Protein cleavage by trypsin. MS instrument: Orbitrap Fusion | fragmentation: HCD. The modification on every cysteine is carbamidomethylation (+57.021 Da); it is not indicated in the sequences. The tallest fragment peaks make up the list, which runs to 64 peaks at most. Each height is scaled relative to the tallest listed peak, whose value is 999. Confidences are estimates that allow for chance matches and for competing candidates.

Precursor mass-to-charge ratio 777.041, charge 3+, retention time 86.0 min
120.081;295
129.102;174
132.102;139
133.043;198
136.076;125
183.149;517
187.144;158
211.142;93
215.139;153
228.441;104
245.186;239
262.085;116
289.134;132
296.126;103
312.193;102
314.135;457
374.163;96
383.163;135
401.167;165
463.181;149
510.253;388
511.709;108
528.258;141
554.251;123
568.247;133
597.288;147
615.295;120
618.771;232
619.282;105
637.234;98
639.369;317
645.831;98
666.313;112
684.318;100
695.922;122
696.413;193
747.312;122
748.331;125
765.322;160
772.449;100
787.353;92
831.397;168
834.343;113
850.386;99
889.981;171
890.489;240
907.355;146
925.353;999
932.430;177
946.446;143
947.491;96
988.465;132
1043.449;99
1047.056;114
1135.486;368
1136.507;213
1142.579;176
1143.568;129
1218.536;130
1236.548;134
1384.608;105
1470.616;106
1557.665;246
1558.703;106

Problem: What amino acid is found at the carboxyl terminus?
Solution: L/I, that is, leucine or isoleucine.

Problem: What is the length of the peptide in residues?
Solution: 20 residues long.

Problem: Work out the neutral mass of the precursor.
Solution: Taking the proton mass 1.00728 off the m/z and then multiplying by 3 gives 2328.101 Da.

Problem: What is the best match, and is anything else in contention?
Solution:
1) KCPDYTCPITFSSPTDITIL, 0.99

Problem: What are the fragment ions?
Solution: 120.081 is imm F, 132.102 is y1, 133.043 is imm C(cam), 136.076 is imm Y, 245.186 is y2, 289.134 is b2, 296.126 is int(PTD-H2O), 312.193 is int(PIT), 314.135 is int(PTD), 374.163 is b6-H2O++, 383.163 is b6++, 401.167 is int(SPTD), 463.181 is b7++, 511.709 is b8++, 568.247 is b9++, 618.771 is b10++, 747.312 is b6-H2O, 765.322 is b6, 772.449 is y7, 907.355 is b7-H2O, 925.353 is b7, 1135.486 is b9, 1218.536 is b10-H2O, 1236.548 is b10, 1470.616 is b12, 1557.665 is b13

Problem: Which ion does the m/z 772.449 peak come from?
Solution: At m/z 772.449: y7, corresponding to the last 7 residues (PTDITIL), charge 1+.

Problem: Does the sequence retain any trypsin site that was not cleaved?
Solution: Cleavage was missed after K1, for a total of 1.